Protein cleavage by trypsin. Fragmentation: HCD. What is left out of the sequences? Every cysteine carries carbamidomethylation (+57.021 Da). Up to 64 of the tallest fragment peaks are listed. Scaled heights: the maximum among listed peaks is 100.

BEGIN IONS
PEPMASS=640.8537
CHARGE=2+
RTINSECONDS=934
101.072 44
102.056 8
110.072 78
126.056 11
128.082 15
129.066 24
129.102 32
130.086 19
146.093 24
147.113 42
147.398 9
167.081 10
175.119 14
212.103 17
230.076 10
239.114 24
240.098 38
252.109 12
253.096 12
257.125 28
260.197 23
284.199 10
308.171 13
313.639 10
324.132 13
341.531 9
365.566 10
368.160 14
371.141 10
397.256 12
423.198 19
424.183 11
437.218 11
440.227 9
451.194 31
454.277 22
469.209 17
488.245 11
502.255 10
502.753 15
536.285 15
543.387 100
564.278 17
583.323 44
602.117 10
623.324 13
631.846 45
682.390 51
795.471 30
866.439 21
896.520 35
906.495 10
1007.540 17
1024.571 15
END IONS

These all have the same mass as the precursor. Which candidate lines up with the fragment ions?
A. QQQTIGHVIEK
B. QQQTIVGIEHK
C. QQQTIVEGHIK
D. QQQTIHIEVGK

Selected: C, QQQTIVEGHIK.

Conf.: secure, 99%
Peaks accounted for:
110.072 → H immonium
682.390 → y6
631.846 → p-H2O(2+)
583.323 → y5
101.072 → a1
147.113 → y1
240.098 → b2-NH3
896.520 → y8
129.102 → y1-H2O
795.471 → y7
257.125 → b2
239.114 → b2-H2O
260.197 → y2
454.277 → y4
866.439 → b8-H2O
423.198 → VEGH internal
130.086 → y1-NH3
469.209 → b4-NH3
1024.571 → y9
368.160 → b3-NH3
324.132 → EGH internal
308.171 → GHI internal
397.256 → y3
437.218 → EGHI internal
502.255 → b9-H2O(2+)
102.056 → E immonium